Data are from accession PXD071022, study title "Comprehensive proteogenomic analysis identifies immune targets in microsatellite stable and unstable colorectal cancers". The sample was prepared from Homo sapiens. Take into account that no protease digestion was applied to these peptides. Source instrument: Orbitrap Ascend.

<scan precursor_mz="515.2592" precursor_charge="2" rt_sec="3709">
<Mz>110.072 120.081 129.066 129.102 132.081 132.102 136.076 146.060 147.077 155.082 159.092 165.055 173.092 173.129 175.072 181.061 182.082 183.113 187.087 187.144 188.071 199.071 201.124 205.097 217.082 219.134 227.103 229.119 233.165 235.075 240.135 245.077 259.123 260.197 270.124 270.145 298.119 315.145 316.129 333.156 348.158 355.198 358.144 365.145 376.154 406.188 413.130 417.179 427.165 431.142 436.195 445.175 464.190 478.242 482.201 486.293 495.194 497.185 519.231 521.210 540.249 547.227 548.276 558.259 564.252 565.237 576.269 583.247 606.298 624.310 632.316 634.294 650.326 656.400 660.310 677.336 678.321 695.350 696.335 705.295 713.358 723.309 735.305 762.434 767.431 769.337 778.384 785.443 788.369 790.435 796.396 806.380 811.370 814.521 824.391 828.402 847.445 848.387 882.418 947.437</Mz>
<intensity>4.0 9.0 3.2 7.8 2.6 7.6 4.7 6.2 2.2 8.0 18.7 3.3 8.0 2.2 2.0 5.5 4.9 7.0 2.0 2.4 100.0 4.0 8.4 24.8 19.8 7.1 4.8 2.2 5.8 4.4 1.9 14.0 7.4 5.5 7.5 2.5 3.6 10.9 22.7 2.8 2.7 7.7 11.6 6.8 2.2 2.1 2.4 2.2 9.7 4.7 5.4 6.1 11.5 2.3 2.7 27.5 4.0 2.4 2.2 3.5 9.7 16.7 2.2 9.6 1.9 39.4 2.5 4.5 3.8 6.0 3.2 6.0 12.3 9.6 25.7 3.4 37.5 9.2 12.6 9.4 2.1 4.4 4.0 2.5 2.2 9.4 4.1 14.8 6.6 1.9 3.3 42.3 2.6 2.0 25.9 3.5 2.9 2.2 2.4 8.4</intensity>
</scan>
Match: DEEGLPEKL
Confidence: 0.90
Calculated monoisotopic mass: 1028.5026 Da
Precursor error: +1.2 ppm
Explained intensity: 13%
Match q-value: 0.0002
Species: Homo sapiens
Neutral mass: 1028.504 Da
Fragment ions: 132.102 y1 | 260.197 y2 | 486.293 y4 | 656.400 y6 | 785.443 y7 | 245.077 b2 | 431.142 b4 | 767.431 y7-H2O | 413.130 b4-H2O | 217.082 a2